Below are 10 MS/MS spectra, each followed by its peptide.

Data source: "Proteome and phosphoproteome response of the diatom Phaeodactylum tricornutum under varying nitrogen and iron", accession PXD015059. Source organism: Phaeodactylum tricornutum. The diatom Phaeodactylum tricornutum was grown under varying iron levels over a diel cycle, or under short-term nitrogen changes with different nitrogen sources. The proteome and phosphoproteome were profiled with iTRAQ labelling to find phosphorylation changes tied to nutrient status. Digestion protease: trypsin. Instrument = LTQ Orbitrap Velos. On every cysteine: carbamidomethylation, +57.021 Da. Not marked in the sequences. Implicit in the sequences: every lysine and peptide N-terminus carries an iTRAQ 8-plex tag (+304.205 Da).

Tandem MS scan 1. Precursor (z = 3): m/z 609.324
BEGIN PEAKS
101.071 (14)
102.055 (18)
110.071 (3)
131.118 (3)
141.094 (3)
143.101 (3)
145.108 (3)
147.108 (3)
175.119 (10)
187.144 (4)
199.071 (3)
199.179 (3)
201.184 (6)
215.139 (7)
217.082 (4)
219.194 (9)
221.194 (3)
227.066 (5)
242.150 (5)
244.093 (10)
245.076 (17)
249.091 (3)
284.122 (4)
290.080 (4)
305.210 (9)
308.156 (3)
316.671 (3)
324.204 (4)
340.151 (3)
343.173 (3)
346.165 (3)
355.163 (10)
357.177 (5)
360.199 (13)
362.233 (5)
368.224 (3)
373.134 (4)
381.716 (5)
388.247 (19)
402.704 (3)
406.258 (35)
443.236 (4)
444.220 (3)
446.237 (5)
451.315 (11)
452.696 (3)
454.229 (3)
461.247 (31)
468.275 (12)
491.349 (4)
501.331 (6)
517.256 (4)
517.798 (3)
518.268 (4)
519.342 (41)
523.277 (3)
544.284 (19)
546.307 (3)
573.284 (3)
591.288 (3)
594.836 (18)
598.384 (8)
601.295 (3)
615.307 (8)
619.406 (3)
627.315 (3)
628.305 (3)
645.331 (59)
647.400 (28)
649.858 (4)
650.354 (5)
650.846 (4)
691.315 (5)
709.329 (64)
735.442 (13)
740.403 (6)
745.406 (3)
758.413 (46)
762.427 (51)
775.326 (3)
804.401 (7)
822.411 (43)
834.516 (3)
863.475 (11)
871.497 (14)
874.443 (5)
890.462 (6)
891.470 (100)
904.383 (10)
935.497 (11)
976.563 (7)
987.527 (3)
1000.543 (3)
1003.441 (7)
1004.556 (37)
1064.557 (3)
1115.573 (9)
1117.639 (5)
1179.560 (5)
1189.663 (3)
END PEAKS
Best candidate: TLQDELLTM(ox)TGQR (99%)
Peak identities:
mz,ion
891.47,b5
709.33,y6
645.33,y6-CH4SO
762.43,b4
758.41,y7-CH4SO
822.41,y7
519.34,b2
1004.56,b6
406.26,b1
461.25,y4
647.40,b3
544.28,y5-CH4SO
102.06,immonium E
245.08,int DE
871.50,y8-CH4SO
101.07,immonium Q
360.20,y3
935.50,y8
863.48,a5
355.16,y6 2+
175.12,y1
244.09,int QD
305.21,intact tag
1115.57,y10-CH4SO
976.56,a6
804.40,y7-H2O
215.14,int LT
501.33,b2-H2O
691.32,y6-H2O
1179.56,y10
357.18,int LQD
227.07,int DE-H2O
1117.64,b7
874.44,b5-NH3
242.15,int LQ
373.13,int QDE
443.24,y4-H2O
187.14,int LT-CO
491.35,a2
217.08,int DE-CO
249.09,int TM(ox)
346.17,y6-H2O 2+
987.53,b6-NH3
1000.54,y9-CH4SO
619.41,a3
343.17,y3-NH3
402.70,y7-H2O 2+
745.41,b4-NH3
444.22,y4-NH3

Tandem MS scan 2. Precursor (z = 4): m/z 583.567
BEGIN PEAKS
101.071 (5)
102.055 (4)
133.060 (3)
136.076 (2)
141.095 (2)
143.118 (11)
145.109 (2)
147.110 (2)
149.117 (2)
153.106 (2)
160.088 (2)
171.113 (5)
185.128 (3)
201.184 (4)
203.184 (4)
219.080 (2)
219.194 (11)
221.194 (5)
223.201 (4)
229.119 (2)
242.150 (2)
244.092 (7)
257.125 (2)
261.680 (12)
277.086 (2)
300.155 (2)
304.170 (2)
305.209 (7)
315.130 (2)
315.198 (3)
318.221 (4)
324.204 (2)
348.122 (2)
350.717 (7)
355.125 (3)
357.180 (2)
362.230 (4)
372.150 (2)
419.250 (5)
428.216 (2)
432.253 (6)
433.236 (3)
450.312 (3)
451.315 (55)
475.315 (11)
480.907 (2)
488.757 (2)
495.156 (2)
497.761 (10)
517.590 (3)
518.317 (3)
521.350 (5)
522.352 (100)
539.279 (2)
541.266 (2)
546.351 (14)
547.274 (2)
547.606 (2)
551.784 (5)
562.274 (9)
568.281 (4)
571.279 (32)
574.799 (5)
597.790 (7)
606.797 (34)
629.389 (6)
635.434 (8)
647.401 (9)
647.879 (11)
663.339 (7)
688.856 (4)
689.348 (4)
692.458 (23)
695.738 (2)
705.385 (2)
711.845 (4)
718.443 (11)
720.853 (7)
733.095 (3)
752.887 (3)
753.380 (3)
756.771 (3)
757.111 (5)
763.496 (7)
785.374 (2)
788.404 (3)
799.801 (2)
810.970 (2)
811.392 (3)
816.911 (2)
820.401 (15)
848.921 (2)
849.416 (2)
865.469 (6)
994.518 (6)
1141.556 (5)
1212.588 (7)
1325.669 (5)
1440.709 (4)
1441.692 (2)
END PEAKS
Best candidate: GLATAM(ox)EM(ox)ALDQAGIAK (99%)
Peak identities:
mz,ion
522.35,y2
451.32,y1
692.46,y4
546.35,b3
261.68,y2 2+
143.12,int GI-CO
718.44,b5
475.32,b2
647.40,b4
635.43,y3
763.50,y5
1212.59,b9
244.09,int DQ
305.21,intact tag
994.52,b7
865.47,b6
629.39,b4-H2O
101.07,immonium Q
1325.67,b10
1141.56,b8
171.11,int GI
102.06,immonium E
362.23,b1
318.22,y3 2+
1440.71,b11
185.13,int LA
348.12,int AM(ox)E
277.09,int M(ox)E
372.15,int DQAG
229.12,int LD
495.16,int AM(ox)EM(ox)
300.16,int ALD
315.13,int DQA
219.08,int AM(ox)
257.13,int QAG
242.15,int AGI

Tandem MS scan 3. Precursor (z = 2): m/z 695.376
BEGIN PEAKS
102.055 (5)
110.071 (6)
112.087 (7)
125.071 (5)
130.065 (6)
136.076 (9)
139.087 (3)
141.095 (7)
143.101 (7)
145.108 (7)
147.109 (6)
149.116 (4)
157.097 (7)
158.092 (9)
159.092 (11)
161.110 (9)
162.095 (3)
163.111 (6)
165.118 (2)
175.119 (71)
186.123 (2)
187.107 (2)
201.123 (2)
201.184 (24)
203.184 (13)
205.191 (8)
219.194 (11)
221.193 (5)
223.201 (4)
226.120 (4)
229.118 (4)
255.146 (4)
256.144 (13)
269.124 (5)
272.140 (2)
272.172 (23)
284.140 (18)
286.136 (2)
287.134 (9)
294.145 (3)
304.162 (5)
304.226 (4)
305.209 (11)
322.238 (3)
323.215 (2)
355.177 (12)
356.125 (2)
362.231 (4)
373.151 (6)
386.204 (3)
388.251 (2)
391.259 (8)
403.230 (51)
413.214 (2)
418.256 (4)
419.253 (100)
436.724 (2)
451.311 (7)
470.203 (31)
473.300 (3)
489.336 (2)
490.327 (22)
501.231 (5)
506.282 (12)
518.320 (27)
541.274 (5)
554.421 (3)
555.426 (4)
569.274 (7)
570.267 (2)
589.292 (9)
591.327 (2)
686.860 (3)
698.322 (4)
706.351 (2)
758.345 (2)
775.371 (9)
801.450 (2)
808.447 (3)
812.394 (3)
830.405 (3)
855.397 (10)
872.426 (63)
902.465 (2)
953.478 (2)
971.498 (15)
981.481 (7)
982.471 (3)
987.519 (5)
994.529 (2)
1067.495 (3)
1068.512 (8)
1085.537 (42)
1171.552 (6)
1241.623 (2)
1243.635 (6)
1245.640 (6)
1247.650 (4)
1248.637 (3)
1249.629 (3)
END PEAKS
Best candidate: NVPWADVER (99%)
Peak identities:
mz,ion
419.25,b1
175.12,y1
872.43,y7
403.23,y3
470.20,int PWAD
518.32,b2
490.33,a2
284.14,int PW
971.50,y8
256.14,int PW-CO
355.18,int PWA
159.09,immonium W
855.40,y7-NH3
589.29,y5
158.09,y1-NH3
287.13,y2-NH3
775.37,y6
391.26,a1
112.09,immonium R-NH3
569.27,int PWADV
373.15,int WAD
102.06,immonium E
987.52,b6
304.16,y2
501.23,y4-NH3
229.12,int VE
686.86,p-NH3 2+
386.20,y3-NH3
801.45,b4
758.35,y6-NH3
201.12,int VE-CO
436.72,y7 2+
953.48,y8-H2O

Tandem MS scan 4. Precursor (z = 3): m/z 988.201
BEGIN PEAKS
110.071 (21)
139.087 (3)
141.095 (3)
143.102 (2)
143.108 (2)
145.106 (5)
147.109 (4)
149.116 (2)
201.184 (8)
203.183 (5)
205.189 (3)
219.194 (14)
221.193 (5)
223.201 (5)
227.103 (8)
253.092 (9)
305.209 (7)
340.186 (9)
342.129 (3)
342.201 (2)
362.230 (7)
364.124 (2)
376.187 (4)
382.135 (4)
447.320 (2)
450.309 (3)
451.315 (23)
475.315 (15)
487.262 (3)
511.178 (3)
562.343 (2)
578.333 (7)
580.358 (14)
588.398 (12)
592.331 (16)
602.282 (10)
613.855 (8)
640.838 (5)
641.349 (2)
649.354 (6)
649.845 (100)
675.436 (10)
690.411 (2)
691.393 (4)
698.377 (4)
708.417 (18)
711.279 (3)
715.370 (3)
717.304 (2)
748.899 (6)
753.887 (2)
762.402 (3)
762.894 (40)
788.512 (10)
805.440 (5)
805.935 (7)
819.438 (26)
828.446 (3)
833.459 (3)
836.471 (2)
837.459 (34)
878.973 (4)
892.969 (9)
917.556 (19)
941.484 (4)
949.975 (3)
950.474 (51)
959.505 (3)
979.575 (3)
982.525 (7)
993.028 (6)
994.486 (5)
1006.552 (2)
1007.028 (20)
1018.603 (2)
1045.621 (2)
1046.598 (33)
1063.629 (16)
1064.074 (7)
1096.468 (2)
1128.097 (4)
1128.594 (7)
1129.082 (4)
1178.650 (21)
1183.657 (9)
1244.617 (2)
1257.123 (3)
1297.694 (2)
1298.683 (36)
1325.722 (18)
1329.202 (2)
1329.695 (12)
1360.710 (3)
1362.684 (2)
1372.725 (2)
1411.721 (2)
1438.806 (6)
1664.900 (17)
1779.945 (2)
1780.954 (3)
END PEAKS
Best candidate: GLLSLEEHDPELFDLIEQEK (99%)
Peak identities:
mz,ion
649.85,b9 2+
950.47,b14 2+
762.89,b11 2+
1298.68,b9
837.46,y4
1046.60,b7
819.44,b12 2+
451.32,y1
110.07,immonium H
1178.65,y7
1007.03,b15 2+
917.56,b6
1325.72,y8
708.42,y3
1664.90,y11
1063.63,y6
592.33,b8 2+
475.32,b2
580.36,y2
588.40,b3
602.28,int PELFD
788.51,b5
675.44,b4
1183.66,b8
892.97,b13 2+
340.19,int PEL
253.09,int HD
227.10,int PE
362.23,b1
982.53,p-NH3 3+
1128.59,b17 2+ iso1
305.21,intact tag
1438.81,y9
640.84,b9-H2O 2+
376.19,int LFD
691.39,y3-NH3
382.14,int EHD
941.48,b14-H2O 2+
1128.10,b17 2+
698.38,b10 2+
342.13,int DPE
1780.95,y12 iso1
511.18,int EEHD
447.32,a2
753.89,b11-H2O 2+
1018.60,a7
364.12,int EHD-H2O
342.20,int DLI
690.41,y3-H2O
1045.62,y6-H2O
1779.95,y12
562.34,y2-H2O

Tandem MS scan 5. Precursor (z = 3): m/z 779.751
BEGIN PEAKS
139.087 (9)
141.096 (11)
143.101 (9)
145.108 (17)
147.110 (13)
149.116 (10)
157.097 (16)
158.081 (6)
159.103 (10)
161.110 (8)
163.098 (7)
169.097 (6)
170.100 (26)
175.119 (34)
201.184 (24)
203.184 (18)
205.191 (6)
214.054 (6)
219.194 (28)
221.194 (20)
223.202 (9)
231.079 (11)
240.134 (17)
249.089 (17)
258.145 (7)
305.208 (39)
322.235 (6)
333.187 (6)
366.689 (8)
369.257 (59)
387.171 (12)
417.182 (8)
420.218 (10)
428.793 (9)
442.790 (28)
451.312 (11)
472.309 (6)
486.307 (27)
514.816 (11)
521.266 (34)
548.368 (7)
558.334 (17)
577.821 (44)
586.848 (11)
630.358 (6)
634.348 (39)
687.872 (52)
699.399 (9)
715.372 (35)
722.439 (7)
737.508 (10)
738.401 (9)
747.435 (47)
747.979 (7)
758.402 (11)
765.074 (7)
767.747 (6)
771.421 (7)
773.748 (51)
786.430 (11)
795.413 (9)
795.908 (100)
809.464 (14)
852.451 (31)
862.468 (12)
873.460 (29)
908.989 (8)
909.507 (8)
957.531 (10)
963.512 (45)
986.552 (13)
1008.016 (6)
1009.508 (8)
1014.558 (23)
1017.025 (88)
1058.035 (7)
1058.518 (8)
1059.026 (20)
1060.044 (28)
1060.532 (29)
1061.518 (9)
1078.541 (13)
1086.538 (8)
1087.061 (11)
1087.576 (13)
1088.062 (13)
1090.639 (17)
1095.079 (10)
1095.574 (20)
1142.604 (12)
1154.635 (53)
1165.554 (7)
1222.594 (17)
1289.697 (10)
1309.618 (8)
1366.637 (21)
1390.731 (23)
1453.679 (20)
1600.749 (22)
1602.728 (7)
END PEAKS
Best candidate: KFSGSGSDTDIITSSAR (99%)
Peak identities:
mz,ion
795.91,b10 2+
369.26,b1 2+
687.87,b8 2+
773.75,p-H2O 3+
747.44,y7
963.51,y9
634.35,y6
175.12,y1
521.27,y5
852.45,b11 2+
1060.53,y10-H2O
442.79,b2 2+
486.31,b3 2+
1600.75,y16
1366.64,y14
1453.68,y15
1222.59,y12
558.33,b5 2+
1078.54,y10
862.47,y8
514.82,b4 2+
586.85,b6 2+
737.51,b1
420.22,y4
1061.52,y10-NH3
738.40,b9 2+
908.99,b12 2+
1309.62,y13
1165.55,y11
630.36,b7 2+
333.19,y3

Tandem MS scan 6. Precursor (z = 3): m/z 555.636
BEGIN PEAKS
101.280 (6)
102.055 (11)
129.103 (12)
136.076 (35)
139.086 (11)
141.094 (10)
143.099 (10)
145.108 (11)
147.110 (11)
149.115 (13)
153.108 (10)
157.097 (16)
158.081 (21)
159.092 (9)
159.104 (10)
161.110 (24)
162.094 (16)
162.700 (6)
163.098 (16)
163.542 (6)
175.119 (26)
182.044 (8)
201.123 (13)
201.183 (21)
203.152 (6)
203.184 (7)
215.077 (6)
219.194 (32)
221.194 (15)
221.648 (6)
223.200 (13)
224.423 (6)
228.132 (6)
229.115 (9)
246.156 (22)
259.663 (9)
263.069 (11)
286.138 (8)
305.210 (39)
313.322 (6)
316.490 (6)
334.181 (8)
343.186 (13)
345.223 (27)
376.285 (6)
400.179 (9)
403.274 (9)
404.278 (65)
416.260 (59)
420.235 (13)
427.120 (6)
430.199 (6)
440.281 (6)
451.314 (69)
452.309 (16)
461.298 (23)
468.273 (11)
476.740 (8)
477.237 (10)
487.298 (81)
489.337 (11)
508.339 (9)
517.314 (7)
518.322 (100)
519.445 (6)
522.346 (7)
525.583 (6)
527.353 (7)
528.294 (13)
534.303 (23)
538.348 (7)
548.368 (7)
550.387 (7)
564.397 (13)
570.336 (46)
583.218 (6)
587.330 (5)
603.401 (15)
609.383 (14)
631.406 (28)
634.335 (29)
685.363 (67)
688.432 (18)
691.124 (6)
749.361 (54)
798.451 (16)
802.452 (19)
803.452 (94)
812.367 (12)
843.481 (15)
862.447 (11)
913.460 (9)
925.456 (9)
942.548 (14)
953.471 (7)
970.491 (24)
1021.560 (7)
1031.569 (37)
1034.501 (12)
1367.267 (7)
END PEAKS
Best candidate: VGGLGDLDM(ox)AAVAR (99%)
Peak identities:
mz,ion
518.32,b3
803.45,b6
487.30,y5
685.36,y7-CH4SO
404.28,b1
416.26,y4
749.36,y7
570.34,y6-CH4SO
305.21,intact tag
1031.57,b8
634.34,y6
631.41,b4
345.22,y3
175.12,y1
970.49,y10-CH4SO
461.30,b2
534.30,p-CH4SO 3+
246.16,y2
688.43,b5
798.45,y8-CH4SO
1034.50,y10
862.45,y8
286.14,int LGD
376.29,a1
228.13,int GGL

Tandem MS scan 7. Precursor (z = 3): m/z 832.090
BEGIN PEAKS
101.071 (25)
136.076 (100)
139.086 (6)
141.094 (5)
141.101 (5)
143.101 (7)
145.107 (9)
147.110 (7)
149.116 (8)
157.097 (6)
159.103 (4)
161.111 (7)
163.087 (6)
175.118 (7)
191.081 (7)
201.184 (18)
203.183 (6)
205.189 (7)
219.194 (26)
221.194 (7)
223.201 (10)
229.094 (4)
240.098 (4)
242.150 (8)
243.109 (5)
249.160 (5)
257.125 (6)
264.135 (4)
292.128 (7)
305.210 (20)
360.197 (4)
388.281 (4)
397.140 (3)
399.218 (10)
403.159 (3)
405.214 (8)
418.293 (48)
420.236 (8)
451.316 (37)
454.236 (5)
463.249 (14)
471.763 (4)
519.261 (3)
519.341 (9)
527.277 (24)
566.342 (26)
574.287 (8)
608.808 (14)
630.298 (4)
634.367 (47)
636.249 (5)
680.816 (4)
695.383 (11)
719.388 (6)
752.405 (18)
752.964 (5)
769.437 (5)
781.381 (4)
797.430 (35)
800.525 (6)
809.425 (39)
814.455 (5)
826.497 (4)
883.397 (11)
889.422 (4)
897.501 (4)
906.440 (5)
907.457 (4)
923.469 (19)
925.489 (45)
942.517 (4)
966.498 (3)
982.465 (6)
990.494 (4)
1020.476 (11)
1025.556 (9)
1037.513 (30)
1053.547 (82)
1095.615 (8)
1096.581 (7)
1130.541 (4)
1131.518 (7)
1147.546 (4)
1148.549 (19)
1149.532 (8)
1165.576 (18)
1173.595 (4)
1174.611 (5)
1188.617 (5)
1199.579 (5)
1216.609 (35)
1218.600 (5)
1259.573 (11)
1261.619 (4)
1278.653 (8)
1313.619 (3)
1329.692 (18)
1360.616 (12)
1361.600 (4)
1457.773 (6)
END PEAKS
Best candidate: LTDYQQYLQNNGGEDK (99%)
Peak identities:
mz,ion
136.08,immonium Y
1053.55,b6
418.29,b1
634.37,b3
925.49,b5
809.43,y5
451.32,y1
1216.61,b7
797.43,b4
1037.51,y7
566.34,y2
101.07,immonium Q
305.21,intact tag
923.47,y6
1148.55,y8-NH3
1329.69,b8
1165.58,y8
752.41,y4
1020.48,y7-NH3
695.38,y3
519.34,b2
1025.56,a6
574.29,y8-H2O 2+
405.21,y5 2+
1278.65,y9
242.15,int LQ
292.13,int YQ
257.13,int QQ
1199.58,b7-NH3
243.11,int QN
1188.62,a7
769.44,a4
906.44,y6-NH3
1261.62,y9-NH3
229.09,int NN
264.14,int YQ-CO
519.26,y7 2+

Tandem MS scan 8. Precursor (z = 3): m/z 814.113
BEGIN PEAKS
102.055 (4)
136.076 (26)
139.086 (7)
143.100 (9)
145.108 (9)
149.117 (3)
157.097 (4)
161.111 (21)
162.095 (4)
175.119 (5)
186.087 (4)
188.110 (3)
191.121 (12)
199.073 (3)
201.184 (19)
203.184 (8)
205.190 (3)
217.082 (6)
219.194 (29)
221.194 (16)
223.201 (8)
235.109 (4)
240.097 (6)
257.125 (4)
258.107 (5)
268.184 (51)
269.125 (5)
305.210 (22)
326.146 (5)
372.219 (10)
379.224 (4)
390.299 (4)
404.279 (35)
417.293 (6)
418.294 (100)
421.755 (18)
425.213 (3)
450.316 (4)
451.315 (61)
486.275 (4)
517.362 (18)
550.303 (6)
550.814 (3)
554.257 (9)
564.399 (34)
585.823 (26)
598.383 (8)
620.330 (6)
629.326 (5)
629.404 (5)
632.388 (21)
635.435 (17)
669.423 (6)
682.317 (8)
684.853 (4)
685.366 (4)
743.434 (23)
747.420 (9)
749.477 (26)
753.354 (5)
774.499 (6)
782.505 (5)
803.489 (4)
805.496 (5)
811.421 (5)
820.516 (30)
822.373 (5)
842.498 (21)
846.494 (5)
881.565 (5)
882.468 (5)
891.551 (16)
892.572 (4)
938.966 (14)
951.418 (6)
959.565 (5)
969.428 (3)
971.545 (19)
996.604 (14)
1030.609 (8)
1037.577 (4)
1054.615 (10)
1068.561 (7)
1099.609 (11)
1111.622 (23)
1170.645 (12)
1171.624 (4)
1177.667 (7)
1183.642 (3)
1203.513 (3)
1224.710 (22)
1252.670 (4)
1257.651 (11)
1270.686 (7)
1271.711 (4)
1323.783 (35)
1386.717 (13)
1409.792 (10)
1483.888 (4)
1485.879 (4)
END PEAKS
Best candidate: LPNNVEQASEYAANALK (99%)
Peak identities:
mz,ion
418.29,b1
451.32,y1
564.40,y2
820.52,y5
749.48,y4
136.08,immonium Y
743.43,b4
305.21,intact tag
842.50,b5
971.55,b6
635.44,y3
891.55,y6
1386.72,b10
1170.65,b8
1099.61,b7
1054.62,y7
554.26,int PNNVE
1270.69,y9
326.15,int PNN
257.13,int AAN
1037.58,y7-NH3
102.06,immonium E
1252.67,y9-H2O
803.49,y5-NH3
390.30,a1
425.21,int PNNV

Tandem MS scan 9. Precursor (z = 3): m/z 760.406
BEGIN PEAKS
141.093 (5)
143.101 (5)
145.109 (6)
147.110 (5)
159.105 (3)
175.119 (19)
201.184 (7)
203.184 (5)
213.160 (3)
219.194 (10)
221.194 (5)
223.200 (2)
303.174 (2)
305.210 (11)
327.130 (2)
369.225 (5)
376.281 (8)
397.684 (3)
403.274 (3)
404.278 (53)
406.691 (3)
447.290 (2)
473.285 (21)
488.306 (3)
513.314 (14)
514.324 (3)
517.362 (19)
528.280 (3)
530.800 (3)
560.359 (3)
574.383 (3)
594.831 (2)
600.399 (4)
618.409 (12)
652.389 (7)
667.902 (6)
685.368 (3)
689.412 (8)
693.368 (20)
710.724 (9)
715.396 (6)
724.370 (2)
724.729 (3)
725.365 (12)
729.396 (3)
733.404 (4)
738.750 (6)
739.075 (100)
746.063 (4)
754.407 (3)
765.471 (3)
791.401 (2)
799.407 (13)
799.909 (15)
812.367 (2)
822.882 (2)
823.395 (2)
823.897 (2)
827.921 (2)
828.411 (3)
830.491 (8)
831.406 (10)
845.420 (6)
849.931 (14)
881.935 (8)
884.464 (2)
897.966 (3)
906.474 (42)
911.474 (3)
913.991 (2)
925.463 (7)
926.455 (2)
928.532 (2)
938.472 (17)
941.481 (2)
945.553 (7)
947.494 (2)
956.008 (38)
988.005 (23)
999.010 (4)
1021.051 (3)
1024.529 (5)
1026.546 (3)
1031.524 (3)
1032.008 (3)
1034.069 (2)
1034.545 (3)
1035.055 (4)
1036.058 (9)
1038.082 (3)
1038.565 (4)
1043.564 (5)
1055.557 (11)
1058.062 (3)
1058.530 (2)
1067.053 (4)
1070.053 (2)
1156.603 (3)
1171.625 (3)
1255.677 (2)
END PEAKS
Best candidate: VITPDNM(ox)QDYIRPLQR (99%)
Peak identities:
mz,ion
739.08,p-CH4SO 3+
404.28,b1
906.47,y15-CH4SO 2+
473.29,y7 2+
693.37,y11-CH4SO 2+
175.12,y1
517.36,b2
938.47,y15 2+
799.91,y13-CH4SO 2+ iso1
849.93,y14-CH4SO 2+
513.31,y4
799.41,y13-CH4SO 2+
618.41,b3
725.37,y11 2+
305.21,intact tag
831.41,y13 2+
881.94,y14 2+
830.49,b5
376.28,a1
652.39,y5-NH3
945.55,y7
1043.56,y8-NH3
600.40,b3-H2O
765.47,y6-NH3
530.80,y8 2+
754.41,p-H2O 3+
1171.63,y9-NH3
303.17,y2
594.83,y9 2+
327.13,int PDN
928.53,y7-NH3
822.88,y13-NH3 2+

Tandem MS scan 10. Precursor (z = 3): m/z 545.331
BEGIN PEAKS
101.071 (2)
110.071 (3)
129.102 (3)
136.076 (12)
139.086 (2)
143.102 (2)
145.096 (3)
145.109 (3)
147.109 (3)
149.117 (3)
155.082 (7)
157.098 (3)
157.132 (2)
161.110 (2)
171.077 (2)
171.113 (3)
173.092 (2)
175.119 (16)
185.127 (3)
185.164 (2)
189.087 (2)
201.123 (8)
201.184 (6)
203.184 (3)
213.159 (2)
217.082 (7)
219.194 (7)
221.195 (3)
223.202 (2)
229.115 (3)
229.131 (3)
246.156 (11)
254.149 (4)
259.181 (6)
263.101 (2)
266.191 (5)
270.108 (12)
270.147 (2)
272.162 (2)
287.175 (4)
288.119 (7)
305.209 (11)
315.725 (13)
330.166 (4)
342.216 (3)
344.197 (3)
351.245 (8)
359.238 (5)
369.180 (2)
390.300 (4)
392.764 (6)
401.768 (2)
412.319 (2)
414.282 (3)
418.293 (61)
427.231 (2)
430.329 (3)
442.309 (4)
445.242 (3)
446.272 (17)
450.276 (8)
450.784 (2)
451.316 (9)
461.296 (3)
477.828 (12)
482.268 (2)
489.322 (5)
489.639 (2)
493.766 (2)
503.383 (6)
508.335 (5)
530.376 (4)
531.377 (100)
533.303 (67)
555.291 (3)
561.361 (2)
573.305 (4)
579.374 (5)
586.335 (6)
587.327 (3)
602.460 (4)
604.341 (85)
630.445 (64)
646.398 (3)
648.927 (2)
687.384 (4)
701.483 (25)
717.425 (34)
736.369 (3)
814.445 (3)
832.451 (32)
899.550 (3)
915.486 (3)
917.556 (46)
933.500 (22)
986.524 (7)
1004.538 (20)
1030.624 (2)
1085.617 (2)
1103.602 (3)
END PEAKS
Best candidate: LLVATDLASSLAR (99%)
Peak identities:
mz,ion
531.38,b2
604.34,y6
533.30,y5
630.45,b3
418.29,b1
917.56,b6
717.43,y7
832.45,y8
701.48,b4
933.50,y9
1004.54,y10
446.27,y4
175.12,y1
270.11,int ATD-H2O
246.16,y2
201.12,int SL
986.52,y10-H2O
217.08,int TD
155.08,int AT-H2O
288.12,int ATD
503.38,a2
586.34,y6-H2O
359.24,y3
254.15,int VAT-H2O
390.30,a1
330.17,int TDL
602.46,a3
171.11,int VA
185.13,int LA
899.55,b6-H2O
229.13,y2-NH3
915.49,y9-H2O
814.45,y8-H2O
145.10,int AT-CO
1103.60,y11
342.22,y3-NH3
173.09,int AT
189.09,int TD-CO
213.16,int LV
493.77,y10-H2O 2+
157.13,int LA-CO
185.16,int LV-CO
272.16,int VAT